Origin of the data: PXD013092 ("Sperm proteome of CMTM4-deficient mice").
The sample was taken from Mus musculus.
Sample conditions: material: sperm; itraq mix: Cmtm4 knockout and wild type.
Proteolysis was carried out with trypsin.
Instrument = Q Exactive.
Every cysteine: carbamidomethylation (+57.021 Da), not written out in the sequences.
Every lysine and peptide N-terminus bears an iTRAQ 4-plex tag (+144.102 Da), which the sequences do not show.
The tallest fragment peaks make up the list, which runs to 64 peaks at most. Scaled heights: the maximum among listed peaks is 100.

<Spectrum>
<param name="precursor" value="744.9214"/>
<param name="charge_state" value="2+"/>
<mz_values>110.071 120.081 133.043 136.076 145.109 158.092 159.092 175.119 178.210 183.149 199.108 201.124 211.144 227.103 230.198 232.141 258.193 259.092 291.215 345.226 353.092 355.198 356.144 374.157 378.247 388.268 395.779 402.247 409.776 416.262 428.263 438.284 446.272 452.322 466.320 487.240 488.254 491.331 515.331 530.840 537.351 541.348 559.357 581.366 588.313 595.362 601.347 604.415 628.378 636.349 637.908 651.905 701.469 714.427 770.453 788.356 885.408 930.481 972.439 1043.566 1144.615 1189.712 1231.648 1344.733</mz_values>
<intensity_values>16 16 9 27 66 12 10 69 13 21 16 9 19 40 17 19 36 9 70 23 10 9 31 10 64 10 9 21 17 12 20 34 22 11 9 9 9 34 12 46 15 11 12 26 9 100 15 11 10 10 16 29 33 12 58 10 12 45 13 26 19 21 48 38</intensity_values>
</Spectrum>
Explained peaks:
133.043,Imm-C(cam)
145.109,intact tag
158.092,y1-NH3+
175.119,y1+
230.198,a1+
258.193,b1+
345.226,b2+
355.198,int. PSAV
416.262,y3+
428.263,b3-H2O+
446.272,b3+
515.331,y4+
541.348,b4-H2O+
559.357,b4+
770.453,y7+
930.481,y8+
1043.566,y9+
1144.615,y10+
1231.648,y11+
Best hit: LSTLCPSAVLQR (confidence 0.99)
Mods: only the fixed ones | Monoisotopic mass: 1487.8252 Da | Error: +2.1 ppm | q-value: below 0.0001 | Organism: Mus musculus | Observed mass: 1487.828 Da | Residues the ladder does not order: P6-A8, L10-Q11